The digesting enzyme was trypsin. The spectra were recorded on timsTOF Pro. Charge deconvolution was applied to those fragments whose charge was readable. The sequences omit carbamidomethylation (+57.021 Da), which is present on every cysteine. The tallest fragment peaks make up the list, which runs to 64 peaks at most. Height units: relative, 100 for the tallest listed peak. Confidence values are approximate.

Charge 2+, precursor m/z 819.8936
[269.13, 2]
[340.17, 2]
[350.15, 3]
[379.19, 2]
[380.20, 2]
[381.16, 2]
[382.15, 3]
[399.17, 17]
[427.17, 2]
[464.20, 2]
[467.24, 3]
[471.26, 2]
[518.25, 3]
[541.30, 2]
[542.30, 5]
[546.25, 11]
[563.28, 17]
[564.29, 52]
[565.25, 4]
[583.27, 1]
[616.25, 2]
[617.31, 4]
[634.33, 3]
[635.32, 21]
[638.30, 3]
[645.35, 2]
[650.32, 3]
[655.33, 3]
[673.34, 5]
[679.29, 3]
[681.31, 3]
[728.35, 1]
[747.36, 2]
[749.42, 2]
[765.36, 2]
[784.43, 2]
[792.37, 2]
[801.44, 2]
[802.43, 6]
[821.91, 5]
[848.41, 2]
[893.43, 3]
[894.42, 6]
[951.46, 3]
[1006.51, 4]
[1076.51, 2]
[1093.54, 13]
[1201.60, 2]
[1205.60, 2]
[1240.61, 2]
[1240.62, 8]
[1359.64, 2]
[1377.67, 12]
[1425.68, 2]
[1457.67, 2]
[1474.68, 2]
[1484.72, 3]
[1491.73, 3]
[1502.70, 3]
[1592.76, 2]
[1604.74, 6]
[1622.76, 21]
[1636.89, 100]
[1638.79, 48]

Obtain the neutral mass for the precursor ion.
In daltons, 1637.773, from (m/z − 1.00728) × 2.

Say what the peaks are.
{"y3": 350.15, "b3-H2O": 381.16, "b3-NH3": 382.15, "b3": 399.17, "y4": 464.20, "a4": 518.25, "b4": 546.25, "y5": 565.25, "b5-NH3": 616.25, "y6": 679.29, "b6-H2O": 728.35, "y7": 792.37, "y8": 893.43, "y9": 1006.51, "y10-NH3": 1076.51, "y10": 1093.54, "y11": 1240.61, "y12-H2O": 1359.64, "y12": 1377.67, "y13-NH3": 1474.68, "y13": 1491.73, "p": 1638.79}

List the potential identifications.
FNHFSLTLNTNHGH
Assignment confidence: confident

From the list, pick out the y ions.
y3, y4, y5, y6, y7, y8, y9, y10, y11, y12 and y13.

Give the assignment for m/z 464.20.
m/z 464.20, ion y4, the last 4 residues (NHGH), charge 1+.